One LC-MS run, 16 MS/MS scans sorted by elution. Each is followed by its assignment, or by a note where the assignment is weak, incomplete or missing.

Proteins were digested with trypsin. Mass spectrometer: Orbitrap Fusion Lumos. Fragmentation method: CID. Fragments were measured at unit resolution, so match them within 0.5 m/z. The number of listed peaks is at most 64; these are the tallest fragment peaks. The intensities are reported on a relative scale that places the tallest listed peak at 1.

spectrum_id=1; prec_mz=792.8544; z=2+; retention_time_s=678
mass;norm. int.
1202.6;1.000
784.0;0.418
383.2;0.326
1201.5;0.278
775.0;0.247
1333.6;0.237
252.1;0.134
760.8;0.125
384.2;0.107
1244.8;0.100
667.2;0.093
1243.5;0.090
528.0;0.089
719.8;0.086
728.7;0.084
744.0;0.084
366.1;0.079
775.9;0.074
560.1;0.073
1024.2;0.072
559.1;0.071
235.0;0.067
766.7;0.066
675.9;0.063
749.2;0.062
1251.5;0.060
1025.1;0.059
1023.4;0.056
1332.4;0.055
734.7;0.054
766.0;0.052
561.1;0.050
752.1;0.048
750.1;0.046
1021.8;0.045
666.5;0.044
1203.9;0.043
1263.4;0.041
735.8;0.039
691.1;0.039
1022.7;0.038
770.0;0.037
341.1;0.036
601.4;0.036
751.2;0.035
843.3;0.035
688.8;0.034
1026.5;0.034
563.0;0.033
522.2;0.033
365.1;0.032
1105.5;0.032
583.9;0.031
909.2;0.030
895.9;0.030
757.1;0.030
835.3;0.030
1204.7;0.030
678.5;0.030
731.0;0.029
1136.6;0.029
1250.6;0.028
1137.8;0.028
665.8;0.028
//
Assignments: 559.1 (y5); 1201.5 (y11); 601.4 (y11++); 1332.4 (y12 +M); 667.2 (y12++); 252.1 (b2 +NH); 383.2 (b3 +M); 719.8 (b13++); 235.0 (b2-NH3); 365.1 (b3-H2O); 366.1 (b3-NH3); 749.2 (b7-H2O); 1105.5 (b10-NH3); 384.2 (b3 isotope)
Best match: NHMPGETEEPSVEK at M+1 (secure, 99%)

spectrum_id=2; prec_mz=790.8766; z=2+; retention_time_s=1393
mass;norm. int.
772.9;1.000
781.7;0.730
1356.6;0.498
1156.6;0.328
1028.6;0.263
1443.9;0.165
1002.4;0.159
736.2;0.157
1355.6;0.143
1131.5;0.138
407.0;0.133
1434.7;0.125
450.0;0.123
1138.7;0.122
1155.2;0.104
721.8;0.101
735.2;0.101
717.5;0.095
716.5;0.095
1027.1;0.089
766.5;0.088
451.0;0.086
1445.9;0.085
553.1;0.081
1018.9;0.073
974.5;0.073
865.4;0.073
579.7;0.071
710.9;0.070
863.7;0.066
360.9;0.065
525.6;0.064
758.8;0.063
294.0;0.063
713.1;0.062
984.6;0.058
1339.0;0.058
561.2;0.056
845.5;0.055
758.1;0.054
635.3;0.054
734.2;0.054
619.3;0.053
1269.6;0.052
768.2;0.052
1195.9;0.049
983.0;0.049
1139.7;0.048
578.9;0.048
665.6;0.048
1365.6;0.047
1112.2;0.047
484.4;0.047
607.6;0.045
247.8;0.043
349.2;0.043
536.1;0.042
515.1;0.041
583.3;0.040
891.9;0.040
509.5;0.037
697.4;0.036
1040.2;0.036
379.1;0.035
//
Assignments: 349.2 (y3 +MAK); 450.0 (y4 +T); 735.2 (y7 +GVE); 1027.1 (y9 +YE); 1155.2 (y10 +Q); 1355.6 (y12 +SI); 721.8 (y13++ +S); 553.1 (b5); 716.5 (b6 +Y); 561.2 (y5-H2O); 294.0 (b3-H2O); 407.0 (b4-H2O); 536.1 (b5-NH3); 1112.2 (b10-H2O); 781.7 (prec-H2O++)
Best match: HSSIQYEGVETMAK at M+1 (secure, 98%)

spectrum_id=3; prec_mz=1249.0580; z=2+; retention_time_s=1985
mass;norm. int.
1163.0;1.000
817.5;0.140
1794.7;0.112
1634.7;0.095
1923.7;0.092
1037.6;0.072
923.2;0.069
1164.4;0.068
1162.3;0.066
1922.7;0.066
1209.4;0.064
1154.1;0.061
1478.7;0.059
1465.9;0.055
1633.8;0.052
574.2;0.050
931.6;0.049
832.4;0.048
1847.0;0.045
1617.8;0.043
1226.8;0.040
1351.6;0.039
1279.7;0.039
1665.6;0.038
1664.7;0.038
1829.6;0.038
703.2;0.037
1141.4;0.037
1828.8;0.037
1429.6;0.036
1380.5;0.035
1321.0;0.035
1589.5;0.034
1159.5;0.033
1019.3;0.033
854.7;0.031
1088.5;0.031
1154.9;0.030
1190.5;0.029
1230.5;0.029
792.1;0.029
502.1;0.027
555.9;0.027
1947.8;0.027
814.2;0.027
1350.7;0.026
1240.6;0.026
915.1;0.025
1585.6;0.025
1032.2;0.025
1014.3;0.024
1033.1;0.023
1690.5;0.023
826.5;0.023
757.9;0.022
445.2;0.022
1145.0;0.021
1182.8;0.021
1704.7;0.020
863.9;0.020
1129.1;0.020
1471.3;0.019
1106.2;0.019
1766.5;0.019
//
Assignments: 445.2 (y4); 574.2 (y5 +E); 703.2 (y6 +E); 832.4 (y7 +E); 1478.7 (y13); 1634.7 (y14 +R); 817.5 (y14++); 1847.0 (y16 +PD); 1947.8 (y17 +T); 1163.0 (y20++ +LYT); 1019.3 (b9); 1279.7 (b11 +PY); 1350.7 (b12 +A); 1794.7 (b16); 1923.7 (b17 +E); 1617.8 (y14-NH3); 1828.8 (y16-H2O); 1088.5 (a10)
Best match: GDLYTTPDRPYAN[Deamidated]AEEEESNPK (probable, 95%)

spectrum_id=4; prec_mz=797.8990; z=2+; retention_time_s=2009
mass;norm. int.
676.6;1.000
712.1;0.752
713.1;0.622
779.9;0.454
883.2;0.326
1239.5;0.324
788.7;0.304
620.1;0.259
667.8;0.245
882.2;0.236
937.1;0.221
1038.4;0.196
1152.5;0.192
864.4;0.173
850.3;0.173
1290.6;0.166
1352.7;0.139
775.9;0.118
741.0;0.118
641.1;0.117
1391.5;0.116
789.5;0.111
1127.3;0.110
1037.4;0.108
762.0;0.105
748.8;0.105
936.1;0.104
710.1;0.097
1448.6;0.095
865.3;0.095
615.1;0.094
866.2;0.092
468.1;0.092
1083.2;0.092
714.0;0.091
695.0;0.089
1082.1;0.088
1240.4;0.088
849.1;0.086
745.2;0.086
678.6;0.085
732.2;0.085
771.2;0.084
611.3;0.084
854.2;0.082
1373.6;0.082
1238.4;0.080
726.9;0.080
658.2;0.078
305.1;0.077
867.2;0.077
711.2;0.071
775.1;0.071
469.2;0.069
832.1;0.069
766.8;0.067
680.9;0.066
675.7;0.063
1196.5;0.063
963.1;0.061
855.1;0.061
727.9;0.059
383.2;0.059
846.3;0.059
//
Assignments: 305.1 (y3 +TGK); 468.1 (y4 +Y); 615.1 (y5 +F); 712.1 (y6 +P); 849.1 (y7 +H); 936.1 (y8 +S); 1037.4 (y9 +T); 1152.5 (y10 +N[Deamidated]); 1239.5 (y11 +S); 620.1 (y11++); 1352.7 (y12 +I); 676.6 (y12++); 883.2 (b8); 1127.3 (b10 +PF); 1290.6 (b11 +Y); 1391.5 (b12 +T); 1448.6 (b13 +G); 641.1 (b6-H2O); 1373.6 (b12-H2O); 788.7 (prec-H2O++); 1240.4 (y11 isotope)
Best match: LEISN[Deamidated]TSHPFYTGK (uncertain, 60%); else LEISNTSHPFYTGK at M+1 (outside chance, 15%); else IEISNTSHPFYTGK at M+1 (outside chance, 15%)

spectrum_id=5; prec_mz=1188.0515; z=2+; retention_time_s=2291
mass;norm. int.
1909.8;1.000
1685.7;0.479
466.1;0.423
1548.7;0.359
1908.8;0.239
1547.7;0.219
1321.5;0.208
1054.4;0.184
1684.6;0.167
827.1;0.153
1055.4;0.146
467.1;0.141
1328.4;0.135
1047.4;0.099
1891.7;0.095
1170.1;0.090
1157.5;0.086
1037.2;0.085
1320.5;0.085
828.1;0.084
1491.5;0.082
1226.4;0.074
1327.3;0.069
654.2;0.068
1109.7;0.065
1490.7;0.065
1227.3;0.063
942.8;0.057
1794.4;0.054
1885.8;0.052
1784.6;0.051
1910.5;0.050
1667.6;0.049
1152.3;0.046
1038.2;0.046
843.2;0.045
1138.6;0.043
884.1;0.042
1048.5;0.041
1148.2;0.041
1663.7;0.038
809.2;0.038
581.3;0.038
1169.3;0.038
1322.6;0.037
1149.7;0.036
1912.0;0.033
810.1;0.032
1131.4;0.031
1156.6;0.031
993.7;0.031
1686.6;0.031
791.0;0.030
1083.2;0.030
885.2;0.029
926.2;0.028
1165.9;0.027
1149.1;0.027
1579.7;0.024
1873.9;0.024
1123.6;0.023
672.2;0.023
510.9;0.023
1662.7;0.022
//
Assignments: 466.1 (y4); 581.3 (y5 +D); 926.2 (y8 +MTL); 1054.4 (y9 +Q); 1226.4 (y11 +GD); 1327.3 (y12 +T); 1490.7 (y13 +Y); 1547.7 (y14 +G); 1684.6 (y15 +H); 942.8 (y17++ +TV); 827.1 (b8); 1047.4 (b10 +GY); 1320.5 (b13 +TGD); 1908.8 (b18); 1667.6 (y15-NH3); 672.2 (b7-H2O); 809.2 (b8-H2O); 1131.4 (b11-NH3); 1662.7 (b16-H2O); 1663.7 (b16-NH3); 1891.7 (b18-NH3); 467.1 (y4 isotope); 828.1 (b8 isotope); 1048.5 (b10 isotope); 1055.4 (y9 isotope); 1227.3 (y11 isotope)
Best match: VGTMTTVHGYTGDQMTLDGPHR at M+1 (secure, 99%)

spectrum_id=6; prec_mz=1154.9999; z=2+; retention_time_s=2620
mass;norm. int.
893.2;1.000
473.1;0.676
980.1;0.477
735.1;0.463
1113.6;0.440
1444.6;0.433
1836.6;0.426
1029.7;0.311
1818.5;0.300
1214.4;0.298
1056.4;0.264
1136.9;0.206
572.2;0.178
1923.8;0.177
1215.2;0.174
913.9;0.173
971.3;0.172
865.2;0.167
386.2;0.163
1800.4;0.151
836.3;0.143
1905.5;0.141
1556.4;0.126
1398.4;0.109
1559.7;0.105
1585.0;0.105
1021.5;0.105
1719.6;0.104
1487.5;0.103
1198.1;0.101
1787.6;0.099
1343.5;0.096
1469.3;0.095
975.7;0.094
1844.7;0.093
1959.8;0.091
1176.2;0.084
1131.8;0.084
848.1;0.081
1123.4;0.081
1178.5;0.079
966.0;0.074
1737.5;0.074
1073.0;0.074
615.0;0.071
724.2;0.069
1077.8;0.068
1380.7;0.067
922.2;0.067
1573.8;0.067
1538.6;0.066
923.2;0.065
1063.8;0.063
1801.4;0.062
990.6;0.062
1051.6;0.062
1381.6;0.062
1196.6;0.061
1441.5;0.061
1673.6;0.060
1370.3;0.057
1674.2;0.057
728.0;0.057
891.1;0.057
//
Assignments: 386.2 (y3 +PNR); 473.1 (y4 +S); 572.2 (y5 +V); 735.1 (y6 +Y); 836.3 (y7 +T); 893.2 (y8 +G); 1056.4 (y9 +Y); 1113.6 (y10 +G); 1214.4 (y11 +T); 1343.5 (y12 +E); 1444.6 (y13 +T); 1559.7 (y14 +D); 1673.6 (y15 +N); 1787.6 (y16 +N); 1844.7 (y17 +G); 1959.8 (y18 +N[Deamidated]); 980.1 (y18++); 1029.7 (y19++ +V); 865.2 (b8); 1737.5 (b16); 1836.6 (b17 +V); 1923.8 (b18 +S); 913.9 (y17-H2O++); 971.3 (y18-H2O++); 848.1 (b8-NH3); 1178.5 (b11-H2O); 1398.4 (b13-H2O); 1556.4 (b15-H2O); 1719.6 (b16-H2O); 1818.5 (b17-H2O); 1905.5 (b18-H2O)
Best match: YSVN[Deamidated]GNNDTETGYGTYVSPNR (probable, 85%); else YSVNGN[Deamidated]NDTETGYGTYVSPNR (outside chance, 5%)

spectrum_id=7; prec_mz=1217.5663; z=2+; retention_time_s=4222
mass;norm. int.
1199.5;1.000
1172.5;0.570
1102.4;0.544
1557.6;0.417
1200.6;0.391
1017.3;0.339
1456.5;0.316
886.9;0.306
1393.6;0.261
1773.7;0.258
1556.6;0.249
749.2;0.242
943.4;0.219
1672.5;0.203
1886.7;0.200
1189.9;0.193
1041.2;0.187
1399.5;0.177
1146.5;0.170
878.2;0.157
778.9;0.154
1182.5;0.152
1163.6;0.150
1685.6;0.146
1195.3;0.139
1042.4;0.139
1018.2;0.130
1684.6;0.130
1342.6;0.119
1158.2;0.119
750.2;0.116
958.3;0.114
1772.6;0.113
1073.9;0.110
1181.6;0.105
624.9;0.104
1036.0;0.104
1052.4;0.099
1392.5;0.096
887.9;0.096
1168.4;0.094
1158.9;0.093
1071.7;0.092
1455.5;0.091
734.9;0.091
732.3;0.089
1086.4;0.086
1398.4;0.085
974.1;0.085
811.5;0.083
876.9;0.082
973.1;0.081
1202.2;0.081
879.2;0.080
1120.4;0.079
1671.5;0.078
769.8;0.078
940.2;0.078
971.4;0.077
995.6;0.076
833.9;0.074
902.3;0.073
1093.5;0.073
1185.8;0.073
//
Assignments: 749.2 (y7); 878.2 (y8 +E); 1041.2 (y9 +Y); 1398.4 (y12 +GHY); 1455.5 (y13 +G); 1556.6 (y14 +T); 778.9 (y14++); 1671.5 (y15 +D); 1772.6 (y16 +T); 886.9 (y16++); 943.4 (y17++ +L); 1102.4 (y20++ +GLF); 1392.5 (b13); 1684.6 (b15 +YE); 769.8 (y14-H2O++); 833.9 (b15-H2O++); 1017.3 (b10-H2O or y18++); 750.2 (y7 isotope); 879.2 (y8 isotope); 1042.4 (y9 isotope); 1685.6 (b15 isotope)
Best match: TEGLFLTDTGGHYYEGSTDITR at M+1 (secure, 99%)

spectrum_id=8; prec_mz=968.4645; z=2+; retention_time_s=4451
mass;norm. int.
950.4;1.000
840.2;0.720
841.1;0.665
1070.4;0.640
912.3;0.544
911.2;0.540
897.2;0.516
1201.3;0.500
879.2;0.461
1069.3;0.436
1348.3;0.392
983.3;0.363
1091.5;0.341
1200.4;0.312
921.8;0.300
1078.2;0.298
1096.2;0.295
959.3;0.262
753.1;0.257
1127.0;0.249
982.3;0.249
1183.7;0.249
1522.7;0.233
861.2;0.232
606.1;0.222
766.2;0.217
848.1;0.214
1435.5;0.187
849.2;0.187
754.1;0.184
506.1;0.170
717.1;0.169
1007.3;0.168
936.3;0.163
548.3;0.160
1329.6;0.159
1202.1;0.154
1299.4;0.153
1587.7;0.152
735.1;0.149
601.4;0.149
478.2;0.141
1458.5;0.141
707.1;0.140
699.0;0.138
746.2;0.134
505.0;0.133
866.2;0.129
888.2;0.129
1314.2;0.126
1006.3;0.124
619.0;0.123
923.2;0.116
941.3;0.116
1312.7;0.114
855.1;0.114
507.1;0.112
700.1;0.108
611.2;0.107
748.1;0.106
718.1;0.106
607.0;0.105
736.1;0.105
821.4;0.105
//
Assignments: 478.2 (y4); 912.3 (y8); 983.3 (y9 +A); 1070.4 (y10 +S); 1201.3 (y11 +M); 601.4 (y11++); 1348.3 (y12 +F); 1435.5 (y13 +S); 1522.7 (y14 +S); 897.2 (y17++ +LGT); 735.1 (b8); 866.2 (b9 +M); 1329.6 (b14); 1458.5 (b15 +Q[Deamidated]); 1587.7 (b16 +E); 717.1 (b8-H2O); 848.1 (b9-H2O); 1006.3 (b11-H2O); 707.1 (a8); 959.3 (prec-H2O++)
Best match: AALGTSSFMSAASFQ[Deamidated]ETTK (favoured, 80%); else AALGTSSFMSAASFQETTK at M+1 (outside chance, 10%)

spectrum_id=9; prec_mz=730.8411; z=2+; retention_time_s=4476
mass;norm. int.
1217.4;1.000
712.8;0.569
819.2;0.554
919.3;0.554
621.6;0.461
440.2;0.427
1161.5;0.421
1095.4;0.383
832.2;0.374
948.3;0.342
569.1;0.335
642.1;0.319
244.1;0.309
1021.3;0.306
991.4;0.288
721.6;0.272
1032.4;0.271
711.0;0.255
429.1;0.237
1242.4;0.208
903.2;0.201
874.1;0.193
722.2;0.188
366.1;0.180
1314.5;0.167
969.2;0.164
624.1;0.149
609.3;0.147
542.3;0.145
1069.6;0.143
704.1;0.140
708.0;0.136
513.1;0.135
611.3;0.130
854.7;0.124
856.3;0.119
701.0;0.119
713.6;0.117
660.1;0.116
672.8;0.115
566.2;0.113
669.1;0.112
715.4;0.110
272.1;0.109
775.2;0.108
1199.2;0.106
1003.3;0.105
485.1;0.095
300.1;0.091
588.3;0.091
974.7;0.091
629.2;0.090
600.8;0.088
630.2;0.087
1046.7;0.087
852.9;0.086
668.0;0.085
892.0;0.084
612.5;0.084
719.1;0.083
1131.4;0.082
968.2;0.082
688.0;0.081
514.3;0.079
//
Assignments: 244.1 (y2 +PK); 440.2 (y4 +PV); 569.1 (y5 +E); 819.2 (y7 +SY); 948.3 (y8 +E); 1095.4 (y9 +F); 1242.4 (y10 +F); 621.6 (y10++); 366.1 (b3 +SMF); 513.1 (b4 +F); 642.1 (b5 +E); 1021.3 (b8 +SYE); 1217.4 (b10 +PV); 1314.5 (b11 +P); 624.1 (b5-H2O); 1003.3 (b8-H2O); 485.1 (a4)
Best match: SMFFESYEPVPK (secure, 99%)

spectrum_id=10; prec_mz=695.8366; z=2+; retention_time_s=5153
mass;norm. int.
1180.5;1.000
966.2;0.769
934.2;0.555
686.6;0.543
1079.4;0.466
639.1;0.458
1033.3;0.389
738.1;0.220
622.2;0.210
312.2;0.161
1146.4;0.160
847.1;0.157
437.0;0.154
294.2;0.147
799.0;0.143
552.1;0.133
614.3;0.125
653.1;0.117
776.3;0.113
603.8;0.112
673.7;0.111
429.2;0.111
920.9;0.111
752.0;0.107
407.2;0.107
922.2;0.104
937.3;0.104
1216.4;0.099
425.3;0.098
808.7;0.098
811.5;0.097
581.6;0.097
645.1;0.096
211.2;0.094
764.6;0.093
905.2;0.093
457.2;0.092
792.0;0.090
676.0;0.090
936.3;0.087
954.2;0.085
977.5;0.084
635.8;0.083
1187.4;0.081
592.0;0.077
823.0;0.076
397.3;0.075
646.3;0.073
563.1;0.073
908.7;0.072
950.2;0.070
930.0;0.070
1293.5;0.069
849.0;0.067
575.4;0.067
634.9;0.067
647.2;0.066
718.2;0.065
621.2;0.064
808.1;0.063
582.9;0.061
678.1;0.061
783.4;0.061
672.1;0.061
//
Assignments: 437.0 (y3 +FDR); 552.1 (y4 +D); 639.1 (y5 +S); 738.1 (y6 +V); 966.2 (y7 +C[Nethylmaleimide]); 1079.4 (y8 +I); 1180.5 (y9 +T); 1293.5 (y10 +L); 211.2 (b2 +PL); 312.2 (b3 +T); 425.3 (b4 +I); 653.1 (b5 +C[Nethylmaleimide]); 752.0 (b6 +V); 954.2 (b8 +SD); 1216.4 (b10 +FD); 621.2 (y5-H2O); 407.2 (b4-H2O); 936.3 (b8-H2O); 397.3 (a4); 686.6 (prec-H2O++)
Best match: PLTIC[Nethylmaleimide]VSDFDR (secure, 99%)

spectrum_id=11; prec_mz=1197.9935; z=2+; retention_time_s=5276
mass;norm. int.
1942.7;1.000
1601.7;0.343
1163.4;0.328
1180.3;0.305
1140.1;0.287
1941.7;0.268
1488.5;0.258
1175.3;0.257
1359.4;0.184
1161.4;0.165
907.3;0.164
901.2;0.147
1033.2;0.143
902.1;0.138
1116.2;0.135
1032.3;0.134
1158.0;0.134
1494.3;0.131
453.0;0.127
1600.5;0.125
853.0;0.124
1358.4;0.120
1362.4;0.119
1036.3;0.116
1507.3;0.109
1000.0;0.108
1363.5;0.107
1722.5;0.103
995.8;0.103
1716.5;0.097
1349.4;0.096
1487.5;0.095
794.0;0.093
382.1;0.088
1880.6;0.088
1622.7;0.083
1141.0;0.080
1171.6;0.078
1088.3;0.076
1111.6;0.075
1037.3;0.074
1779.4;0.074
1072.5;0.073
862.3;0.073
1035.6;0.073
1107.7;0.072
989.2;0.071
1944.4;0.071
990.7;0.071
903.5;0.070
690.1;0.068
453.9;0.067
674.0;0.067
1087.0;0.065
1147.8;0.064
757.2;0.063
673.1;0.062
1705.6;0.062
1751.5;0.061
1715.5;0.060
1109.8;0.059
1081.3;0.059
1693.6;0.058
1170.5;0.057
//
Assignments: 673.1 (y7); 901.2 (y8 +C[Nethylmaleimide]); 1032.3 (y9 +M); 1358.4 (y11 +YY); 1487.5 (y12 +E); 1600.5 (y13 +I); 1715.5 (y14 +D); 1941.7 (y16 +PE); 1140.1 (y19++ +HEA); 382.1 (b3 +N[Deamidated]HE); 453.0 (b4 +A); 794.0 (b7 +PED); 907.3 (b8 +I); 1036.3 (b9 +E); 1362.4 (b11 +YY); 1693.6 (a13); 1037.3 (b9 isotope); 1363.5 (b11 isotope)
Best match: N[Deamidated]HEAPEDIEYYMC[Nethylmaleimide]GPGPMSK at M+1 (probable, 85%)

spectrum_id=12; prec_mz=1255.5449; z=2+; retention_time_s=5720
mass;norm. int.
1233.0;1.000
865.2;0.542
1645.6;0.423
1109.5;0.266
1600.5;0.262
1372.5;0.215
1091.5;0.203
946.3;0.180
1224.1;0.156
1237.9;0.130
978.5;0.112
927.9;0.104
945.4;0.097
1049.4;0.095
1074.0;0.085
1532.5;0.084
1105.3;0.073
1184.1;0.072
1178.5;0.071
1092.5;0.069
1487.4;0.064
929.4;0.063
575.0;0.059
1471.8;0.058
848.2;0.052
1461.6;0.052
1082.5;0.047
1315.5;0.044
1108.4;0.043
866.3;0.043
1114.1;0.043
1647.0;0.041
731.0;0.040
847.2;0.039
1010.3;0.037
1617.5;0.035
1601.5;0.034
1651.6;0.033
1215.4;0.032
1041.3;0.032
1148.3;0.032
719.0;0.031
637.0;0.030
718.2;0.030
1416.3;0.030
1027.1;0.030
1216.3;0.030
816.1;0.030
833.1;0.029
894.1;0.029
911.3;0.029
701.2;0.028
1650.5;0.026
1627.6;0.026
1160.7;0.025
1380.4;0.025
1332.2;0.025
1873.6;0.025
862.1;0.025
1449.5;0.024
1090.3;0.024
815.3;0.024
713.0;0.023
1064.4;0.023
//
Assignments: 865.2 (y7); 978.5 (y8 +L); 1049.4 (y9 +A); 1178.5 (y10 +E); 1372.5 (y12 +GH); 1461.6 (b12); 1532.5 (b13 +A); 1645.6 (b14 +L); 1873.6 (b16 +PM); 575.0 (b5-H2O); 1627.6 (b14-H2O); 1109.5 (b19-H2O++); 1617.5 (a14); 866.3 (y7 isotope)
Best match: Q[Deamidated]GDQYSC[Nethylmaleimide]MVGHEALPMNFTQK (uncertain, 50%); else QGDQ[Deamidated]YSC[Nethylmaleimide]MVGHEALPMNFTQK (uncertain, 40%)

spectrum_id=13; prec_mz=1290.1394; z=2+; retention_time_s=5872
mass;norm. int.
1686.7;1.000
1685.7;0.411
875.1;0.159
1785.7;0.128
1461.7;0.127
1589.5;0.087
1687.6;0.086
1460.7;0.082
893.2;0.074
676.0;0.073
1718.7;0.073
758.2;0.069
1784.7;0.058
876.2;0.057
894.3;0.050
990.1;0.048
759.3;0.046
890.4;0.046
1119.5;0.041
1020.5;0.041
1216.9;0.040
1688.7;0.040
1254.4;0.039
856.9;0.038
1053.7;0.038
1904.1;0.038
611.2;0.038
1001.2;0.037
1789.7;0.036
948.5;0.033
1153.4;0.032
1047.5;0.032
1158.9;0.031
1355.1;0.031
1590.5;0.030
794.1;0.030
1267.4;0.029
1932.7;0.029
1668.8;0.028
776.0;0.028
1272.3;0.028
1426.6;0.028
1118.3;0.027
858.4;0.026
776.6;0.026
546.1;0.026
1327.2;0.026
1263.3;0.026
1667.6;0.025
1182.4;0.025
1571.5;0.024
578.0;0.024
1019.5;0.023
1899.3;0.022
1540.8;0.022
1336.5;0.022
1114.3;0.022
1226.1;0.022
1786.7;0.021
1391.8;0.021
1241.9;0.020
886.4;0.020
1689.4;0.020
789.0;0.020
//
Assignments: 1019.5 (y10); 1685.7 (y17); 1784.7 (y18 +V); 546.1 (b5); 794.1 (b7 +TF); 893.2 (b8 +V); 990.1 (b9 +P); 1571.5 (y16-NH3); 1667.6 (y17-H2O); 875.1 (b8-H2O); 1460.7 (y15 or b14); 876.2 (b8-H2O isotope); 894.3 (b8 isotope)
Best match: SLTDETFVPQPSASVAEGSVMAQVK at M+1 (favoured, 70%); else SLTDETFVPQPSASVAEGSVMAQ[Deamidated]VK (outside chance, 10%); else SLTDETFVPQ[Deamidated]PSASVAEGSVMAQVK (outside chance, 5%)

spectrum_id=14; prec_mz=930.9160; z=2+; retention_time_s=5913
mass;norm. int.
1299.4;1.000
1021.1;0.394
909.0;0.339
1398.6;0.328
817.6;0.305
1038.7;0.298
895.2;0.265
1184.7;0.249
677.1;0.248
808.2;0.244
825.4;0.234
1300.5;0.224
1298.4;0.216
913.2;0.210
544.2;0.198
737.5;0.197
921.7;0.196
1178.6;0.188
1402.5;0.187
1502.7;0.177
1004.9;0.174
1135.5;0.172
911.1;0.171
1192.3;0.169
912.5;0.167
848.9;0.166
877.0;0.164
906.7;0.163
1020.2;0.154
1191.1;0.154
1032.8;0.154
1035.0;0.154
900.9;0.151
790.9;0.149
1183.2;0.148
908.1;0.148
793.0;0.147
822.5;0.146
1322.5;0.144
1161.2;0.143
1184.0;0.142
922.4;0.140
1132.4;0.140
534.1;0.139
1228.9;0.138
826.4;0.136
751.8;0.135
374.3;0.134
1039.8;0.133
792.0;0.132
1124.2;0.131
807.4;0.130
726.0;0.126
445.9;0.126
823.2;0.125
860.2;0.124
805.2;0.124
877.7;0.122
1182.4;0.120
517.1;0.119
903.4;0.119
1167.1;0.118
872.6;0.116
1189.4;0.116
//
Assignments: 1021.1 (y9); 1299.4 (y11 +DY); 1398.6 (y12 +V); 677.1 (b6); 1183.2 (b10); 544.2 (b5-H2O); 534.1 (a5); 921.7 (prec-H2O++); 1300.5 (y11 isotope)
Best match: EGEFVDYDIN[Deamidated]EALSMK (uncertain, 45%)

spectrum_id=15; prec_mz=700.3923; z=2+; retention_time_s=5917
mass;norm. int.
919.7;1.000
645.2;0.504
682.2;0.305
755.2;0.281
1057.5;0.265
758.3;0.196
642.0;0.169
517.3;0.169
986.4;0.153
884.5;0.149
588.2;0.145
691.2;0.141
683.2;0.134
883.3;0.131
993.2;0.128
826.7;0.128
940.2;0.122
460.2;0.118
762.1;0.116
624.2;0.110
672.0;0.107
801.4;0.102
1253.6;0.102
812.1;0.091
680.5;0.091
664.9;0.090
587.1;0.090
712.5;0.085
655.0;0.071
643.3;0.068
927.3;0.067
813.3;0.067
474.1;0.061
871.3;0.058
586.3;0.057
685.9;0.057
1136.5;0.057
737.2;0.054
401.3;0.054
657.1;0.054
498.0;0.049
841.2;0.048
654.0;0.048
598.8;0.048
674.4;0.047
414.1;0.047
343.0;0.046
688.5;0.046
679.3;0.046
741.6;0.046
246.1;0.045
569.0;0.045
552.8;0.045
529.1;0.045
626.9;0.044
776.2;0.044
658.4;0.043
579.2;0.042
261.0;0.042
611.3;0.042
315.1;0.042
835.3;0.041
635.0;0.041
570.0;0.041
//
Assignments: 246.1 (y2 +VK); 460.2 (y4 +TI); 517.3 (y5 +G); 588.2 (y6 +A); 645.2 (y7 +G); 758.3 (y8 +I); 986.4 (y10 +DL); 1057.5 (y11 +A); 343.0 (b4); 414.1 (b5 +A); 529.1 (b6 +D); 755.2 (b8 +LI); 883.3 (b10 +GA); 940.2 (b11 +G); 1253.6 (b14 +TIV); 624.2 (b7-H2O); 737.2 (b8-H2O); 1136.5 (b13-H2O); 315.1 (a4); 691.2 (prec-H2O++)
Best match: N[Deamidated]GAVADLIGAGTIVK (probable, 95%)

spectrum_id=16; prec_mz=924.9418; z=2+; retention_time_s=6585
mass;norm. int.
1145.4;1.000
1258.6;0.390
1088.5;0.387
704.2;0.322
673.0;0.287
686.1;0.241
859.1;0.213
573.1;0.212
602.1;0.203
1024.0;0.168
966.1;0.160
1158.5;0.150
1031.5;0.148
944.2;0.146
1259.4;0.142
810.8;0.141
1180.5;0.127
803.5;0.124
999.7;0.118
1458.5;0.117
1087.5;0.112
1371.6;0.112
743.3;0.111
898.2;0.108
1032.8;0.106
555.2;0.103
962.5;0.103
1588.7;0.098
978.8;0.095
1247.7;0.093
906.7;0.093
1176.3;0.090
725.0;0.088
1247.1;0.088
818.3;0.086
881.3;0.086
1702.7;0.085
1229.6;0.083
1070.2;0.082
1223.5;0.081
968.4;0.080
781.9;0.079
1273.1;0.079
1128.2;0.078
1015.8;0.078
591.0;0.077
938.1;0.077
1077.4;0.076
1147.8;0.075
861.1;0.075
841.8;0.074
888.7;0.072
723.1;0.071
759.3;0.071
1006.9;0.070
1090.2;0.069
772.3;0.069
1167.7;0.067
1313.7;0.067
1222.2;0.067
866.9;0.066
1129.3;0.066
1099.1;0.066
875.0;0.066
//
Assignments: 602.1 (y4); 772.3 (y6 +VA); 1031.5 (y9 +GDS); 1088.5 (y10 +G); 1145.4 (y11 +G); 1258.6 (y12 +I); 1371.6 (y13 +L); 803.5 (y15++ +FS); 591.0 (b6); 704.2 (b7 +I); 818.3 (b9 +GG); 1077.4 (b12 +GDS); 1176.3 (b13 +V); 1247.7 (b14 +A); 1588.7 (b16 +C[Nethylmaleimide]I); 1702.7 (b17 +N); 743.3 (b8-H2O); 1158.5 (b13-H2O); 1229.6 (b14-H2O); 573.1 (b6-H2O or y11++); 686.1 (b7-H2O or y13++); 1458.5 (y14 or b15-NH3)
Best match: N[Deamidated]GAFSLIGGGDSVAC[Nethylmaleimide]INK (secure, 98%)